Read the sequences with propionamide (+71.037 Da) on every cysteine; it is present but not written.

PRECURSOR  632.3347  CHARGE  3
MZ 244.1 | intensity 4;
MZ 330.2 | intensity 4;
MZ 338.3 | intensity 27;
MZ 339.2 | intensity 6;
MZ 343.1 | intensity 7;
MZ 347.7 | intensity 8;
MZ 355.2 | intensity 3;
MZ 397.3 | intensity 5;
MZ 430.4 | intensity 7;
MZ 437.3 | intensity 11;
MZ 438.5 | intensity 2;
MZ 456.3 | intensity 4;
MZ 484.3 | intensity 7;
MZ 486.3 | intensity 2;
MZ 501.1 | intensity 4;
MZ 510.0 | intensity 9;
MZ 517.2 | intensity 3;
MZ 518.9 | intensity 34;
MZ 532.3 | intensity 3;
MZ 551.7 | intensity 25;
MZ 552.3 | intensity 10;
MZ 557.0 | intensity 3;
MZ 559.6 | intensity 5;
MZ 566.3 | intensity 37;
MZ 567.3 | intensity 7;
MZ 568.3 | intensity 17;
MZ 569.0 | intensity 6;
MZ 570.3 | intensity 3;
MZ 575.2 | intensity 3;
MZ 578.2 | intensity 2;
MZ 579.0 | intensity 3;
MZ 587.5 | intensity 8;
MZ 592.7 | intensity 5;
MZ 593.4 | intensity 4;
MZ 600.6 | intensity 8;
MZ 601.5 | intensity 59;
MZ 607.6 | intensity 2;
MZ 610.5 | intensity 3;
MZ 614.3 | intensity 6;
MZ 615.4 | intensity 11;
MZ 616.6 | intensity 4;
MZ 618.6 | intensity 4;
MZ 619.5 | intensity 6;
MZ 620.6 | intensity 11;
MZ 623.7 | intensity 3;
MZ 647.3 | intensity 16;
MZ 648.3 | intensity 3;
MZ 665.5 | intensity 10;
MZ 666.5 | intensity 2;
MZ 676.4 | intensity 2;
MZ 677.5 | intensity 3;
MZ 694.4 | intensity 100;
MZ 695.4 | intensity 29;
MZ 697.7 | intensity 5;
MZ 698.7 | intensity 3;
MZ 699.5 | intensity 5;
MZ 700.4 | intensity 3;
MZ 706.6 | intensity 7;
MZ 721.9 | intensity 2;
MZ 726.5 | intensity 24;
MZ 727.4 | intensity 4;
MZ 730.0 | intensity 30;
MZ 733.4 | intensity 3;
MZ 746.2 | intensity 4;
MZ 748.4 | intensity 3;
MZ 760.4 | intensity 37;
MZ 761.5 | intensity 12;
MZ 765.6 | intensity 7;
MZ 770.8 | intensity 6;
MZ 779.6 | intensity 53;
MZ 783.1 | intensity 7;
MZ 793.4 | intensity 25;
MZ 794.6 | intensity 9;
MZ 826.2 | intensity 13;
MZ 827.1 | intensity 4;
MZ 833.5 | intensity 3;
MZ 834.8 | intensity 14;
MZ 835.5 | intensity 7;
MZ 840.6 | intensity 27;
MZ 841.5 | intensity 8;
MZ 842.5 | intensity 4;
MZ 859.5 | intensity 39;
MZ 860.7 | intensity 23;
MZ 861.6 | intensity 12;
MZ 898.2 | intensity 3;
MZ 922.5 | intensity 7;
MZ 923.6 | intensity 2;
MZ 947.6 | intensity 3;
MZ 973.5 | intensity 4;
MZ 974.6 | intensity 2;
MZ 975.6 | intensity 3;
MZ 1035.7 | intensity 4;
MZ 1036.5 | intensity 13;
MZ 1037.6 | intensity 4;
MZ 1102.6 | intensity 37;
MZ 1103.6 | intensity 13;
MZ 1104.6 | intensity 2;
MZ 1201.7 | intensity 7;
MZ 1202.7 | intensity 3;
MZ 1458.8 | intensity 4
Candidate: ILQEYLVNEVQEVYR - 0.99
Modifications: none | Formula: C86H135N21O27 | Share of listed intensity explained: 69% | Backbone bonds with an ion: 12 of 14 | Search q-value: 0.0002 | Stretches of unproven order: Y14-R15
Identified fragments: 694.4 y5, 601.5 b10++, 779.6 b13++, 859.5 b7, 566.3 y4, 1102.6 b9, 760.4 b6, 518.9 y8++, 730.0 b12++, 695.4 y5 isotope, 338.3 y2 or b3-NH3, 551.7 b9++, 793.4 y6, 860.7 b7 isotope, 568.3 y9++, 647.3 b5, 834.8 y13++, 1103.6 b9 isotope, 1036.5 y8, 761.5 b6 isotope, 437.3 y3, 665.5 b11++, 794.6 y6 isotope, 347.7 y5++, 1201.7 b10, 430.4 b7++, 567.3 y4 isotope, 484.3 b4, 922.5 y7, 397.3 y6++, 973.5 b8, 1037.6 y8 isotope, 1458.8 b12, 648.3 b5 isotope, 1202.7 b10 isotope, 355.2 b3, 923.6 y7 isotope, 974.6 b8 isotope, 676.4 y5-H2O, 438.5 y3 isotope

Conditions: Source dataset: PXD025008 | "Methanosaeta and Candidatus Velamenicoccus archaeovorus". Experimental condition: run type: fraction series; organism: Methanosaeta and Candidatus Velamenicoccus archaeovorus (enrichment culture); material: cells; medium: methanogenic medium with limonene as carbon source; extract: 10 000 S pellet (10kS cells); fraction: gel slice 02. Proteolysis: trypsin. MS instrument: LTQ Orbitrap Velos | fragmentation: CID. Expect fragment mass errors of up to 0.5 m/z.